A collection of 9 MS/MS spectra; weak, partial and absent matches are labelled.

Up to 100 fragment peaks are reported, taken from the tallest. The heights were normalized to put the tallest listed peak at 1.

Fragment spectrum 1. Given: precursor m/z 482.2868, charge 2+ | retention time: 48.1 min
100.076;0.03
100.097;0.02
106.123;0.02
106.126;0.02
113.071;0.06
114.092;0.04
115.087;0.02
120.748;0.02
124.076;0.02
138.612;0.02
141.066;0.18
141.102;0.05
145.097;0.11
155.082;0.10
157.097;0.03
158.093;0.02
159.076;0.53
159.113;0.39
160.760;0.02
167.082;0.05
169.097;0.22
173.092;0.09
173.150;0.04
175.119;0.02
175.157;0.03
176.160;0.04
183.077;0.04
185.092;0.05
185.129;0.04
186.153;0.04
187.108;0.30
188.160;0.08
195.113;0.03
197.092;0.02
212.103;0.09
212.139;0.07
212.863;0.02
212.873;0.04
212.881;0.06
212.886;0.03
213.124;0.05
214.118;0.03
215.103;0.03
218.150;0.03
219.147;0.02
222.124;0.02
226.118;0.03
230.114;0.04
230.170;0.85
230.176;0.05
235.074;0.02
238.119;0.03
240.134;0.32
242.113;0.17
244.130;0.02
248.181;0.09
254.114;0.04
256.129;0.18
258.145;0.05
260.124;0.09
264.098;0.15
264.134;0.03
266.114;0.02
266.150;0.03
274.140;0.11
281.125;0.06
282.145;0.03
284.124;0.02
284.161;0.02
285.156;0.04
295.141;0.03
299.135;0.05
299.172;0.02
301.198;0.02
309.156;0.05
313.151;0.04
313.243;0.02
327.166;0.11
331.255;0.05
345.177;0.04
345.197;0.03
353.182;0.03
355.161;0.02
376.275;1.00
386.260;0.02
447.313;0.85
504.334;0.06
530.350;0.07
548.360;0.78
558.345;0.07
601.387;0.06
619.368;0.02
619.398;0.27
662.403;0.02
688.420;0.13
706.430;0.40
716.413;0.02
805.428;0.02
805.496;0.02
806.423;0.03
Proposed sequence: ASVSATAK[+229.1629]
ID confidence: 99%
Chemical formula: C38[13C]4H75N10[15N]O14
Error: -0.9 ppm
Share of listed intensity explained: 74%
Backbone bonds with an ion: 6 of 7
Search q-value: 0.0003
Fragment ions:
- b(2)-H2O, 141.066
- AT-CO internal, 145.097
- AT-H2O internal, 155.082
- b(2), 159.076
- SV-CO internal, 159.113
- SV-H2O internal, 169.097
- AT internal, 173.092
- SV internal, 187.108
- ATA-H2O internal, 226.118
- intact tag, 230.170
- b(3)-H2O, 240.134
- SAT-H2O internal, 242.113
- ATA internal, 244.130
- SVS-H2O internal, 256.129
- b(3), 258.145
- SAT internal, 260.124
- SVS internal, 274.140
- y(4)-H2O++, 301.198
- b(4)-H2O, 327.166
- b(4), 345.177
- y(1), 376.275
- y(2), 447.313
- y(3)-H2O, 530.350
- y(3), 548.360
- y(4)-H2O, 601.387
- y(4), 619.398
- y(5)-H2O, 688.420
- y(5), 706.430
- y(6), 805.496

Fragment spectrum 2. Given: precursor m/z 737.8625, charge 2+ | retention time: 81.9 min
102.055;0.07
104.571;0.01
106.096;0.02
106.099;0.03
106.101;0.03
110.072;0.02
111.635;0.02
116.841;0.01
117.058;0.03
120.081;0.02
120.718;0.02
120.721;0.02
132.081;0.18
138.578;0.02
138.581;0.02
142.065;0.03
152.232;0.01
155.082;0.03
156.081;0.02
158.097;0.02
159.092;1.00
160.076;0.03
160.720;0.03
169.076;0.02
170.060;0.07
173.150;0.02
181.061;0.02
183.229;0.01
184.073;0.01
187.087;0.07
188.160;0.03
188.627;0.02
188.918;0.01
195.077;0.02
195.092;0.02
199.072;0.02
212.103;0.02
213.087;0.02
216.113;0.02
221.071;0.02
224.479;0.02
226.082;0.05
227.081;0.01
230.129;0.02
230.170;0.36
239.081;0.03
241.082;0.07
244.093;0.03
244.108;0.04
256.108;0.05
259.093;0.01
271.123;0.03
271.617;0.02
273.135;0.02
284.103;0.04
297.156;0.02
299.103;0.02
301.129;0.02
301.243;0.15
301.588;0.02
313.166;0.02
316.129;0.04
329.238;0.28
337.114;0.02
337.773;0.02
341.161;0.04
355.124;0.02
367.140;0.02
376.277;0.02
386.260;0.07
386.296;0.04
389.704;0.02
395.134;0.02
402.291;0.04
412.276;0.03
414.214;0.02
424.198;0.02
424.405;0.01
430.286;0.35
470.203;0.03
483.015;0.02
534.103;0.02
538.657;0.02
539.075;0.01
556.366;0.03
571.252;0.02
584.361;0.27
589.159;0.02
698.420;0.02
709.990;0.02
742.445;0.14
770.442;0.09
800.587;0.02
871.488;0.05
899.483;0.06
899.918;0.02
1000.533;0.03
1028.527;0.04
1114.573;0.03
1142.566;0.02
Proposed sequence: [+229.1629]-VTPGWEENWAG
ID confidence: 99%
Chemical formula: C65[13C]4H96N15[15N]O20
Error: +0.9 ppm
Share of listed intensity explained: 67%
Backbone bonds with an ion: 7 of 10
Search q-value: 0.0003
Fragment ions:
- imm(E), 102.055
- PG internal, 155.082
- imm(W), 159.092
- GW-CO internal, 216.113
- EN-H2O internal, 226.082
- intact tag, 230.170
- EE-H2O internal, 241.082
- EN internal, 244.093
- GW internal, 244.108
- EE internal, 259.093
- NW-CO internal, 273.135
- NW internal, 301.129
- a(1), 301.243
- WE internal, 316.129
- b(1), 329.238
- PGW internal, 341.161
- a(2), 402.291
- b(2)-H2O, 412.276
- b(2), 430.286
- PGWE internal, 470.203
- a(4), 556.366
- b(4), 584.361
- a(5), 742.445
- b(5), 770.442
- a(6), 871.488
- b(6), 899.483
- a(7), 1000.533
- b(7), 1028.527
- a(8), 1114.573
- b(8), 1142.566

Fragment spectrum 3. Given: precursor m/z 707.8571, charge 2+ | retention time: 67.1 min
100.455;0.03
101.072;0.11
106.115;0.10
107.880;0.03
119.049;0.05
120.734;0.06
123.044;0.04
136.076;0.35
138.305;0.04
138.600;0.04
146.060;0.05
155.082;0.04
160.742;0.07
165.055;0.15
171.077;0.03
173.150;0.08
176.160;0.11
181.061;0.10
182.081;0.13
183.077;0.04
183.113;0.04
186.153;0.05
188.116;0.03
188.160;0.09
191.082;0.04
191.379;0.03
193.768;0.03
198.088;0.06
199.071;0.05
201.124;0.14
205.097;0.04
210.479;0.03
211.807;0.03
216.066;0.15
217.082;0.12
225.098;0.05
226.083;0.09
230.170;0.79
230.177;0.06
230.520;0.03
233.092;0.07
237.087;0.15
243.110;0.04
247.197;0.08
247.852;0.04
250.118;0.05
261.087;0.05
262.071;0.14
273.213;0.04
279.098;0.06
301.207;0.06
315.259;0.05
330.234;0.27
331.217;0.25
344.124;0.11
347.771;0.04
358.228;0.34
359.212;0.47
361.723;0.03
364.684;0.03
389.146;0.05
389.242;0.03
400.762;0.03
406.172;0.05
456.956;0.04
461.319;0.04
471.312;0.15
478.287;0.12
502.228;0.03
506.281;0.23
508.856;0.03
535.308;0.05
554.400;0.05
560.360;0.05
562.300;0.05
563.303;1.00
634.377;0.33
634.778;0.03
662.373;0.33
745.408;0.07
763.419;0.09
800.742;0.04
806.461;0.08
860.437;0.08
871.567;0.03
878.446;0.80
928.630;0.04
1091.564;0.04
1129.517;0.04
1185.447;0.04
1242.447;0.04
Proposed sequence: [+229.1629]-EFGVTDIQNY
ID confidence: 99%
Chemical formula: C61[13C]4H96N13[15N]O21
Error: +1.2 ppm
Share of listed intensity explained: 53%
Backbone bonds with an ion: 7 of 9
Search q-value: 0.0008
Fragment ions:
- imm(Q), 101.072
- imm(Y), 136.076
- y(1), 182.081
- intact tag, 230.170
- y(2)-NH3, 279.098
- a(1), 331.217
- b(1), 359.212
- y(3)-H2O, 406.172
- a(2), 478.287
- b(2), 506.281
- a(3), 535.308
- b(3), 563.303
- a(4), 634.377
- b(4), 662.373
- b(5)-H2O, 745.408
- b(5), 763.419
- b(6)-H2O, 860.437
- b(6), 878.446

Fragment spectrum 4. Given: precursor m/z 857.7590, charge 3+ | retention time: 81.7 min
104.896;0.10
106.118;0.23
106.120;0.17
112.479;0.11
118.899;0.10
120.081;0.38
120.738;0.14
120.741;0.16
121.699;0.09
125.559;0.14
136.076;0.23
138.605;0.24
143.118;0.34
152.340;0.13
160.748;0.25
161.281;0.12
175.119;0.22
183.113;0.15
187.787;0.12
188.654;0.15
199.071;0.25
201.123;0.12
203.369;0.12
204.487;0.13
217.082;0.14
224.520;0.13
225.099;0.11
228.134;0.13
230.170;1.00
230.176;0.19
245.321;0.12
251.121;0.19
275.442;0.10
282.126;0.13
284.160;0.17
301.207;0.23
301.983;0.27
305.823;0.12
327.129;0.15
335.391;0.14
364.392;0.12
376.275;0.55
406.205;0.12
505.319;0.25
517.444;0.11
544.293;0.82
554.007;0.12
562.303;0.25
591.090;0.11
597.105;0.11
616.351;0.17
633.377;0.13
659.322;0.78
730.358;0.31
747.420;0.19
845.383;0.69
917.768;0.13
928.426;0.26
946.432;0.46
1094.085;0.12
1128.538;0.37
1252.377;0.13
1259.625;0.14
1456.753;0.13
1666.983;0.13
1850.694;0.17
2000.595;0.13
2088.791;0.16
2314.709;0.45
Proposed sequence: [+229.1629]-AQDN[+0.9840]ADTVTIMFESANQEK[+229.1629]
ID confidence: 98%
Chemical formula: C103[13C]8H177N25[15N]2O40S
Error: -0.9 ppm
Share of listed intensity explained: 45%
Backbone bonds with an ion: 11 of 18
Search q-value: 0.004
Fragment ions:
- imm(F), 120.081
- intact tag, 230.170
- b(1), 301.207
- y(1), 376.275
- y(2), 505.319
- b(3), 544.293
- y(3)-NH3, 616.351
- y(3), 633.377
- b(4), 659.322
- b(5), 730.358
- y(4), 747.420
- b(6), 845.383
- b(7)-H2O, 928.426
- b(7), 946.432
- b(9)-H2O, 1128.538
- b(10), 1259.625

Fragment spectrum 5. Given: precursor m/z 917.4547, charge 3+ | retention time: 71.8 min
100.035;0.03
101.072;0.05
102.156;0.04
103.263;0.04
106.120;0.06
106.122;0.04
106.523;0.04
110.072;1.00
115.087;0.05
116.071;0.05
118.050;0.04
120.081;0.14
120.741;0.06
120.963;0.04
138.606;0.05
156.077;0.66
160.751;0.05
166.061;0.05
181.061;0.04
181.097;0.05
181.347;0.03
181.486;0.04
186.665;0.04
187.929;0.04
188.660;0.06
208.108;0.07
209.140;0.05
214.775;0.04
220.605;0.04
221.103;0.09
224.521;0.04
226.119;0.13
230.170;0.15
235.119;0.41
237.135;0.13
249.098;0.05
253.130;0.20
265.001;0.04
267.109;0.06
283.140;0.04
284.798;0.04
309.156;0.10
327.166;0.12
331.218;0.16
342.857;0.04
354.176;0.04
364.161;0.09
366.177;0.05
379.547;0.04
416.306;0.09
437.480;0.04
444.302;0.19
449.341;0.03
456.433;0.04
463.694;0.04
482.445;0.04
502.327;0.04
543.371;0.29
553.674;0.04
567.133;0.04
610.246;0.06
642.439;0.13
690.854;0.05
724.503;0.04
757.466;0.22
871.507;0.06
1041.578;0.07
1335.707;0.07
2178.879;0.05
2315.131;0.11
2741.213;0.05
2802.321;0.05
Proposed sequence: [+229.1629]-TIVVDNTSFEHVEEDPQTVQPH
ID confidence: 90%
Chemical formula: C117[13C]4H185N30[15N]O42
Error: +0.9 ppm
Share of listed intensity explained: 68%
Backbone bonds with an ion: 9 of 21
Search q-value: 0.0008
Fragment ions:
- imm(Q), 101.072
- imm(H), 110.072
- imm(F), 120.081
- y(1), 156.077
- HV-CO internal, 209.140
- PQ internal, 226.119
- intact tag, 230.170
- y(2)-H2O, 235.119
- HV internal, 237.135
- EH-H2O internal, 249.098
- y(2), 253.130
- EH internal, 267.109
- PQT-H2O internal, 309.156
- PQT internal, 327.166
- b(1), 331.218
- y(3)-NH3, 364.161
- EHV internal, 366.177
- a(2), 416.306
- b(2), 444.302
- b(3), 543.371
- b(4), 642.439
- b(5), 757.466
- b(6), 871.507
- b(8)-H2O, 1041.578
- b(10), 1335.707

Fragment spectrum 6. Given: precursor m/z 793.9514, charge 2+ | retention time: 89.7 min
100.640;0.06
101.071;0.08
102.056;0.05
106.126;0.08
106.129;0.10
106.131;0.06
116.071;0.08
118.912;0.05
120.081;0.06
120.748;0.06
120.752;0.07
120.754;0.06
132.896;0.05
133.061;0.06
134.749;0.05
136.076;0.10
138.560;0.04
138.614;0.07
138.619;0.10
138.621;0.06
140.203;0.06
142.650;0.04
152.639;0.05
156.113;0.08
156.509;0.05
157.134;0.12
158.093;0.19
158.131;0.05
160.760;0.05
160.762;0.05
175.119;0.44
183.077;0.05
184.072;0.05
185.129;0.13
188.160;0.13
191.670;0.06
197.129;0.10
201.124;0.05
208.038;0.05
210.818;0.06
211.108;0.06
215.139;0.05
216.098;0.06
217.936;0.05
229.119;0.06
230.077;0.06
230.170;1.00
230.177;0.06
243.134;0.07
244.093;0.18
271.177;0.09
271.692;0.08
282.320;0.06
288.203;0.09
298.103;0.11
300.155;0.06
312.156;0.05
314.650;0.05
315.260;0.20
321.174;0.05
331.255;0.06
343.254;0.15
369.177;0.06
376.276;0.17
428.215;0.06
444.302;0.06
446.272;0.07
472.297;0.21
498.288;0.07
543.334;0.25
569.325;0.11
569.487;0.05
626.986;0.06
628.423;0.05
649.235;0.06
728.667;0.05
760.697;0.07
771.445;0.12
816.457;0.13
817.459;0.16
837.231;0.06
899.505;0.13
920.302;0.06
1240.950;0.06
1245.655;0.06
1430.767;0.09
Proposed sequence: [+229.1629]-IEAIDQIESALR
ID confidence: 99%
Chemical formula: C66[13C]4H120N17[15N]O23
Error: +0.3 ppm
Share of listed intensity explained: 42%
Backbone bonds with an ion: 8 of 11
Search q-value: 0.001
Fragment ions:
- imm(Q), 101.071
- imm(E), 102.056
- y(1)-NH3, 158.093
- y(1), 175.119
- intact tag, 230.170
- y(2)-NH3, 271.177
- y(2), 288.203
- AID internal, 300.155
- a(1), 315.260
- b(1), 343.254
- AIDQ internal, 428.215
- a(2), 444.302
- y(4), 446.272
- b(2), 472.297
- b(3), 543.334
- b(5), 771.445
- y(7), 816.457
- b(6), 899.505

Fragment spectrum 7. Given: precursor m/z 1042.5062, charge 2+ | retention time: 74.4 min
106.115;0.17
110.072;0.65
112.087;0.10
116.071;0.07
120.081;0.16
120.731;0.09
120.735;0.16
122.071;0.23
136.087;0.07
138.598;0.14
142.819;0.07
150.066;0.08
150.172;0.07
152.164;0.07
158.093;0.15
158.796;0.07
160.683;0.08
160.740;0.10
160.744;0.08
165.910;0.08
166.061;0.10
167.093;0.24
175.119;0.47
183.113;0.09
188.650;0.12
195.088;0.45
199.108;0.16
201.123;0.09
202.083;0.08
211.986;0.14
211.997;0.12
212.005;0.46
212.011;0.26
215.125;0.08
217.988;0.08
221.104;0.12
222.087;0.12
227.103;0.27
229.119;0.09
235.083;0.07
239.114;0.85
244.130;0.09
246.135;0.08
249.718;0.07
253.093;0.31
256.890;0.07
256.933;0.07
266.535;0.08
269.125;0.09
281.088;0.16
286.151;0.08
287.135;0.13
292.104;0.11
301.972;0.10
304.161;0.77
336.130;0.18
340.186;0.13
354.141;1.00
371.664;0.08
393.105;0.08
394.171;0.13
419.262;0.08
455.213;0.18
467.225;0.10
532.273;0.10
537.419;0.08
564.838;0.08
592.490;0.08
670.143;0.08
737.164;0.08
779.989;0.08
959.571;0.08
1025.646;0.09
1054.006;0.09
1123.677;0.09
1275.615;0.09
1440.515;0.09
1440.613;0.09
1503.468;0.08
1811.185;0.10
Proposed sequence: THDLFVSNQGNLPEIDER
ID confidence: 90%
Chemical formula: C89H138N26O32
Error: +0.4 ppm
Share of listed intensity explained: 41%
Backbone bonds with an ion: 6 of 17
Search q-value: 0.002
Fragment ions:
- imm(H), 110.072
- imm(R-NH3), 112.087
- imm(F), 120.081
- y(1)-NH3, 158.093
- y(1), 175.119
- b(2)-H2O, 221.104
- b(2), 239.114
- y(2)-H2O, 286.151
- y(2)-NH3, 287.135
- y(2), 304.161
- b(3)-H2O, 336.130
- LPE internal, 340.186
- b(3), 354.141
- PEID internal, 455.213
- b(4), 467.225
- y(4), 532.273

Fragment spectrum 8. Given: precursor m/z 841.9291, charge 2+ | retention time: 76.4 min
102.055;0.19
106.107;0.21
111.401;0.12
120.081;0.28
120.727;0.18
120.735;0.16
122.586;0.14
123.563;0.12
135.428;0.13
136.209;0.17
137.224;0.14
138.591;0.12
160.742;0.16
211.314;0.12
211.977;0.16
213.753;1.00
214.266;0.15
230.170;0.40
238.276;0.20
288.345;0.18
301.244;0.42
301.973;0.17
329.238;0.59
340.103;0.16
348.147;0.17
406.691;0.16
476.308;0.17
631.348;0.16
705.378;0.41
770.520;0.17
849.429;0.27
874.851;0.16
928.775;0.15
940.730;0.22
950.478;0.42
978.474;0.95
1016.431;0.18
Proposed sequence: [+229.1629]-VFNDSGEIESIIM
ID confidence: 25%
Fragment ions:
- imm(E), 102.055
- imm(F), 120.081
- intact tag, 230.170
- a(1), 301.244
- b(1), 329.238
- b(2), 476.308
- b(4), 705.378
- b(6), 849.429
- a(7), 950.478
- b(7), 978.474

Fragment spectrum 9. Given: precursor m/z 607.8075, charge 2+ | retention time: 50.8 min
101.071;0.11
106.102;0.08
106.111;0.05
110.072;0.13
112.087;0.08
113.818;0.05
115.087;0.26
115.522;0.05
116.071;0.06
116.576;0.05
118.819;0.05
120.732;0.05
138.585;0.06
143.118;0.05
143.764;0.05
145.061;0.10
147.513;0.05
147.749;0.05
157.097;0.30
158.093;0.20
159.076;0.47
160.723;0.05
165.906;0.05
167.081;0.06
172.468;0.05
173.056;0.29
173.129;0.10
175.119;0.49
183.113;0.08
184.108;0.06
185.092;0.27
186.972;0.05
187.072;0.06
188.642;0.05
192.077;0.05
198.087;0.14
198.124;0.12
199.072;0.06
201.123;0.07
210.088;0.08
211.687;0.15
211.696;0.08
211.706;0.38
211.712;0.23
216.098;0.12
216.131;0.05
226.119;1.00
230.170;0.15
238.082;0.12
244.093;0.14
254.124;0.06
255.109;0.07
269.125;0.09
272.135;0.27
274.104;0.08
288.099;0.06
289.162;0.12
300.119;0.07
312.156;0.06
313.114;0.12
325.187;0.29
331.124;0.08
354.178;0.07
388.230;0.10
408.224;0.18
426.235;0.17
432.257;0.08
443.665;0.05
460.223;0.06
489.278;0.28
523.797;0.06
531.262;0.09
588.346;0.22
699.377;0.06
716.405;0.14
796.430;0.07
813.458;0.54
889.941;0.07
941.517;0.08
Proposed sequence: SADGAPQVTVNR
ID confidence: 99%
Chemical formula: C49H83N17O19
Error: -3.8 ppm
Share of listed intensity explained: 49%
Backbone bonds with an ion: 10 of 11
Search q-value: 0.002
Fragment ions:
- imm(Q), 101.071
- imm(R-NH3), 112.087
- y(1)-NH3, 158.093
- b(2), 159.076
- y(1), 175.119
- GAP internal, 226.119
- ADG internal, 244.093
- y(2)-NH3, 272.135
- b(3), 274.104
- y(2), 289.162
- b(4)-H2O, 313.114
- PQV internal, 325.187
- b(4), 331.124
- GAPQ internal, 354.178
- y(3), 388.230
- PQVT internal, 426.235
- y(4), 489.278
- y(5), 588.346
- y(6)-NH3, 699.377
- y(6), 716.405
- y(7)-NH3, 796.430
- y(7), 813.458
- y(9), 941.517

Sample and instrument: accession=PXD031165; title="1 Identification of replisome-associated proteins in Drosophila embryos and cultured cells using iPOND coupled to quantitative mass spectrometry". Source organism: Drosophila melanogaster. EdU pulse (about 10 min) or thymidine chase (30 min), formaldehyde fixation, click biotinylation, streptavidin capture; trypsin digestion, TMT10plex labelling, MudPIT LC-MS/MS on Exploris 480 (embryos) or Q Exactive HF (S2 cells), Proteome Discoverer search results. Conditions of this sample: material: whole embryos; time: 3-5 h after egg laying (post-MZT); extract: iPOND streptavidin pull-down of EdU-labelled nascent chromatin; multiplexed conditions: EdU pulse and thymidine chase replicates. Proteolysis was carried out with trypsin. Fragment ions were generated by HCD.